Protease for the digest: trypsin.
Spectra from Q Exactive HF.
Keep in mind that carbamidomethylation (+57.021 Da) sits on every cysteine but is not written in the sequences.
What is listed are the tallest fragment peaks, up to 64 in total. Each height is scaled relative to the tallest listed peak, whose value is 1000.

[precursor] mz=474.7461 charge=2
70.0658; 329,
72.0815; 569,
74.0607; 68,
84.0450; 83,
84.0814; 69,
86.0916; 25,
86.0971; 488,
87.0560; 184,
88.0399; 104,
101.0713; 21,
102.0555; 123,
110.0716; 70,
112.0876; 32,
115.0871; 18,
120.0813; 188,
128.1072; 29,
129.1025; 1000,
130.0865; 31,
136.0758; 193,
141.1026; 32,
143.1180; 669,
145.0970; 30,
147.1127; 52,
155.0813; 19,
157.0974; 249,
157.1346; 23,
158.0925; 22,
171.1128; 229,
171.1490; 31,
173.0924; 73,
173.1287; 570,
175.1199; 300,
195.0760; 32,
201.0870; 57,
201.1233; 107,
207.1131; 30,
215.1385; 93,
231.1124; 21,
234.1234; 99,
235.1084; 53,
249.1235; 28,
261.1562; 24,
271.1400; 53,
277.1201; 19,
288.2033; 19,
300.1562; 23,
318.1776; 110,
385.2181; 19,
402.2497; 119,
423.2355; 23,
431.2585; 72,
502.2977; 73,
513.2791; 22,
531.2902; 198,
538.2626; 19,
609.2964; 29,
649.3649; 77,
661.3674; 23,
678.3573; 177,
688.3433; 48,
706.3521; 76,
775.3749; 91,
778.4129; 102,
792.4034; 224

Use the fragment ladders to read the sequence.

With a charge of 2+, the precursor at m/z 474.7461 amounts to 947.478 Da as a neutral molecule.

The y ladder begins at 19.018 (water plus a proton) and is read from the C-terminus:
y1 175.1199: +156.1021 = R
y2 288.2033: +113.0834 = L/I
y3 402.2497: +114.0464 = N
y4 531.2902: +129.0405 = E
y5 678.3573: +147.0671 = F
y6 792.4034: +114.0461 = N
Final y -> MH+: 156.08 = a gap consistent with R, or G + V

b ions: N-terminus first, starting mass one proton (1.007):
b? 157.0974: +156.0901 = a gap consistent with R, or G + V
b? 271.1400: +114.0426 = N

Together the steps give <156.0901>NFENLR, with each open stretch written as its mass. Mass does not tell L from I, so L stands for either.

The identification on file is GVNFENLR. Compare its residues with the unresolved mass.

- GV: calculated 156.090, observed 156.0901
The whole peptide comes to 947.482 Da, against 947.478 measured.

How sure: highly likely, 90%
Matched peaks: a2 (129.1025); immonium V (72.0815); immonium L/I (86.0971); y1 (175.1199); b2 (157.0974); y6 (792.4034); y4 (531.2902); immonium F (120.0813); immonium N (87.0560); y5 (678.3573); immonium E (102.0555); y3 (402.2497); y6-NH3 (775.3749); immonium E-H2O (84.0450); b3 (271.1400); immonium R-NH3 (112.0876); internal-FE-CO (249.1235); y1-NH3 (158.0925); y4-H2O (513.2791); y3-NH3 (385.2181); y2 (288.2033); internal-FE (277.1201)